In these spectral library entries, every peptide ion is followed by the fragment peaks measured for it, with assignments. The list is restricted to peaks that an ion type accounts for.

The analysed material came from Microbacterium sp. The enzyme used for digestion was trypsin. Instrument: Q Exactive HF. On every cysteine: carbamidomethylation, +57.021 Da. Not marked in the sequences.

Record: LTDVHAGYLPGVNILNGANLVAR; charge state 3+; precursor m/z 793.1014
175.119 23 (y1)
200.139 17 (int NI-CO)
228.136 5 (int NI)
246.157 8 (y2)
254.152 16 (int PGV)
345.224 7 (y3)
368.194 50 (int PGVN)
481.281 16 (int PGVNI)
566.298 7 (b5)
700.406 40 (y7)
814.453 100 (y8)
857.417 27 (b8)
910.517 6 (y9-NH3)
927.538 67 (y9)
942.501 6 (a9)
970.498 65 (b9)
1040.622 9 (y10)
1124.583 17 (b11)
1154.674 9 (y11)
1337.691 27 (b13)
How sure: 99%